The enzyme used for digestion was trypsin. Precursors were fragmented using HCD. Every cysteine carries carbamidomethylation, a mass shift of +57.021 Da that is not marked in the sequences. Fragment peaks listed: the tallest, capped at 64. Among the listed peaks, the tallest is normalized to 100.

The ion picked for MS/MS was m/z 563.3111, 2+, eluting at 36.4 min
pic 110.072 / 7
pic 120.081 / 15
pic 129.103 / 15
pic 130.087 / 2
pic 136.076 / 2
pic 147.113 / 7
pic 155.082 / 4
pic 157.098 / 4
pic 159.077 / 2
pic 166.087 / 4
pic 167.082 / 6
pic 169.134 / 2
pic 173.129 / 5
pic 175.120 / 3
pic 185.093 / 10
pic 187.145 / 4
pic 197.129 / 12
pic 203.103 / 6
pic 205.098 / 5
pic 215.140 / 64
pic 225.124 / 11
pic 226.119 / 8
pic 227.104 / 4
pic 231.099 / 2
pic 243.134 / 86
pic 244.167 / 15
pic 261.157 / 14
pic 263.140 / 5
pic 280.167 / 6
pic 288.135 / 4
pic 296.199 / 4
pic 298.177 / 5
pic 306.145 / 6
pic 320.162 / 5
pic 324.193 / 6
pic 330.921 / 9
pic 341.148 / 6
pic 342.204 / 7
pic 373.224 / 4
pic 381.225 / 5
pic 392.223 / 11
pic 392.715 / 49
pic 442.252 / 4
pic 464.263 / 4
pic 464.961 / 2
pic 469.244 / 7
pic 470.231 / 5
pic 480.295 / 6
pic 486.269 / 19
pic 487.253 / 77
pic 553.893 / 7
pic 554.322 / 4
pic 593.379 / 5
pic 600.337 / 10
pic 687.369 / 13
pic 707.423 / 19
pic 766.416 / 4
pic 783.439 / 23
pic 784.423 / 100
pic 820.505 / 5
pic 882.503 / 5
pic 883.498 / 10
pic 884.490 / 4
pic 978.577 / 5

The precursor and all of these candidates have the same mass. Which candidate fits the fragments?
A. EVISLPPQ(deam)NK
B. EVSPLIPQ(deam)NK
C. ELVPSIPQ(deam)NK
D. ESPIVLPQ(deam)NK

The answer is ELVPSIPQ(deam)NK, option C.

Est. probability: 0.95
Peak assignments: 147.113 y1 +K; 261.157 y2 +N; 487.253 y4 +PQ(deam); 600.337 y5 +I; 687.369 y6 +S; 784.423 y7 +P; 392.715 y7²⁺; 883.498 y8 +V; 442.252 y8²⁺; 243.134 b2 +EL; 342.204 b3 +V; 129.103 y1-H2O; 130.087 y1-NH3; 469.244 y4-H2O; 470.231 y4-NH3; 766.416 y7-H2O; 225.124 b2-H2O; 324.193 b3-H2O; 215.140 a2; 157.098 int PS-CO; 167.082 int PS-H2O; 169.134 int VP-CO; 185.093 int PS; 197.129 int VP; 227.104 int PQ(deam); 280.167 int PSI-H2O; 298.177 int PSI; 341.148 int PQ(deam)N